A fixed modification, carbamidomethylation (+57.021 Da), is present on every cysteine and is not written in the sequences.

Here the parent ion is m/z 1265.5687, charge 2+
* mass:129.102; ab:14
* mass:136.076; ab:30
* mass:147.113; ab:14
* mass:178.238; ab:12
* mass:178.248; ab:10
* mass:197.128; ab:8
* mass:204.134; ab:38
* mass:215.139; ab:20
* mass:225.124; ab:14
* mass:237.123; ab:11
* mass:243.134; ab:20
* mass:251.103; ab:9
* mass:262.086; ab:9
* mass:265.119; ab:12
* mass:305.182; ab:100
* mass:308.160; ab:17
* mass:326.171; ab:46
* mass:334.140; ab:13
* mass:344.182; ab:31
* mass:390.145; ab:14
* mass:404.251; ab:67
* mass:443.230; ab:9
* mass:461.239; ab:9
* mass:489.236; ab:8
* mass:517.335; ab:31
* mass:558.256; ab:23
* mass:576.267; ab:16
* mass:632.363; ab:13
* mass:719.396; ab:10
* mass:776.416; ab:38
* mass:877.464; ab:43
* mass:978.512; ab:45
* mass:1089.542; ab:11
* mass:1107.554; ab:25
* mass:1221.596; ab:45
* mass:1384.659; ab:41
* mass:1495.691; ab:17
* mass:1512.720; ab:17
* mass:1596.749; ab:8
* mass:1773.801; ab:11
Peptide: ELTYSYNM(ox)QYNETTGSDIVTGK (99%)
Modified residues: oxidation on M8 | Molecular formula: C108H164N26O42S | Mass error: +0.4 ppm | Intensity explained: 88% | Bonds covered: 17 of 21 | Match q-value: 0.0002 | Precursor neutral mass: 2529.123 Da
Ion assignments: y1 (147.113), y2 (204.134), y3 (305.182), y4 (404.251), y5 (517.335), y6 (632.363), y7 (719.396), y8 (776.416), y9 (877.464), y10 (978.512), y11 (1107.554), y12 (1221.596), y13 (1384.659), y14 (1512.720), y16 (1773.801), b2 (243.134), b3 (344.182), y1-H2O (129.102), y11-H2O (1089.542), y14-NH3 (1495.691), b2-H2O (225.124), b3-H2O (326.171), b4-H2O (489.236), b5-H2O (576.267), a2 (215.139), internal TY-CO (237.123), internal YS (251.103), internal NM(ox) (262.086), internal TY (265.119), internal NM(ox)Q (390.145), immonium Y (136.076)

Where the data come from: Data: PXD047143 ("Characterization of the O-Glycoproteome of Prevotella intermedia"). Material from Prevotella intermedia ATCC 25611 = DSM 20706 was analysed. Conditions of this sample: strain: ATCC 25611. The proteins had been digested by trypsin. Peptides were fragmented with HCD and the spectra were recorded on Orbitrap Fusion Lumos.